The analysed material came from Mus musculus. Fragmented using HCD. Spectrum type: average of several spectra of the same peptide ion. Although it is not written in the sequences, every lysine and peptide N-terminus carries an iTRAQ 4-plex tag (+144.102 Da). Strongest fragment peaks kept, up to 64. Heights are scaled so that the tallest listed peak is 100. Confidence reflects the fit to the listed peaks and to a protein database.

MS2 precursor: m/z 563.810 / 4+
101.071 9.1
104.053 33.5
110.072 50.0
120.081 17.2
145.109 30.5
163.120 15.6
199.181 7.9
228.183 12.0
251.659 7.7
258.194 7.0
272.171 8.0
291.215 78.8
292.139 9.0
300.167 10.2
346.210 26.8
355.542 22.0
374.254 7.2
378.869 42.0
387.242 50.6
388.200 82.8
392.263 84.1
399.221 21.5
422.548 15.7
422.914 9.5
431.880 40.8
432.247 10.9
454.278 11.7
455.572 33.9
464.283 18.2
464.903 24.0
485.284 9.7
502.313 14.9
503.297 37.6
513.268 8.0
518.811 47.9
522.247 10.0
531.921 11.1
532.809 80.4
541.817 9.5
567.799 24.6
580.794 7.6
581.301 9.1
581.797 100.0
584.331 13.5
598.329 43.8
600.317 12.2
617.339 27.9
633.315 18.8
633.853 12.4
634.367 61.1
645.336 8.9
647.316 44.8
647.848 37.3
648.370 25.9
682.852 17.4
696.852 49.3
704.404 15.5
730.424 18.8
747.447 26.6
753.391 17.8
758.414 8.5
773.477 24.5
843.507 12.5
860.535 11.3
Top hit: ISSKS(ph)PGHMVILNQTK - 70%; or IS(ph)SKSPGHMVILNQTK - 15%; or ISS(ph)KSPGHMVILNQTK - 10%
Protein's organism: Mus musculus
Assignments under the best match: 291.215 -> y1 | 392.263 -> y2 | 634.367 -> y4 | 747.447 -> y5 | 860.535 -> y6 | 258.194 -> b1 | 513.268 -> b7^2+ | 581.797 -> b8^2+ | 388.200 -> b8^3+ | 647.316 -> b9^2+ | 431.880 -> b9^3+ | 696.852 -> b10^2+ | 464.903 -> b10^3+ | 753.391 -> b11^2+ | 374.254 -> y2-H2O | 502.313 -> y3-H2O | 503.297 -> y3-NH3 | 251.659 -> y3-H2O^2+ | 617.339 -> y4-NH3 | 730.424 -> y5-NH3 | 843.507 -> y6-NH3 | 633.853 -> y10-H2O^2+ | 773.477 -> b5-H3PO4 | 387.242 -> b5-H3PO4^2+ | 464.283 -> b7-H3PO4^2+ | 532.809 -> b8-H3PO4^2+ | 598.329 -> b9-H3PO4^2+ | 704.404 -> b11-H3PO4^2+ | 292.139 -> int. PGH | 522.247 -> int. PGHMV | 101.071 -> Q immonium | 104.053 -> M immonium | 110.072 -> H immonium | 145.109 -> whole tag